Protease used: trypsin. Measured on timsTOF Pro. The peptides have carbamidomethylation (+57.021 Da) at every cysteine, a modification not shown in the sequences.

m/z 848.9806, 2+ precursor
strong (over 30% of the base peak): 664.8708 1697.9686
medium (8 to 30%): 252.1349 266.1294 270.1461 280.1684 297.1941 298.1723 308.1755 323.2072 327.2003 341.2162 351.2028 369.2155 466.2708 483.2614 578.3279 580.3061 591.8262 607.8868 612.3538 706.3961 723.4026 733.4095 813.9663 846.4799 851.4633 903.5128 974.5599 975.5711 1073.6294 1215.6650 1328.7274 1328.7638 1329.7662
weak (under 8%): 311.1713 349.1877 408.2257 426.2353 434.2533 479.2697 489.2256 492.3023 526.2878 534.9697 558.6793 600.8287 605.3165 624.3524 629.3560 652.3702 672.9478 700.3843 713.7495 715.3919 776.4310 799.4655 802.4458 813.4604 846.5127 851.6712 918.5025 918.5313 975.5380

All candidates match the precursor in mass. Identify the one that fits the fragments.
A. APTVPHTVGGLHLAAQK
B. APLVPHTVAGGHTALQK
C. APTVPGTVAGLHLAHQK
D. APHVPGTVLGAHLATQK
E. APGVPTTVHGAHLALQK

Option C.

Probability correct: 0.99
Fragment ions: 252.1349 b3-H2O, 270.1461 b3, 341.2162 a4, 351.2028 b4-H2O, 369.2155 b4, 426.2353 PGTVA internal, 466.2708 b5, 479.2697 y9-NH3++, 483.2614 y4, 664.8708 y13++, 723.4026 b8, 733.4095 y6, 776.4310 b9-H2O, 813.4604 y16++, 813.9663 y16++ isotope, 846.4799 y7, 851.4633 b10, 903.5128 y8, 974.5599 y9, 1073.6294 y10, 1328.7274 y13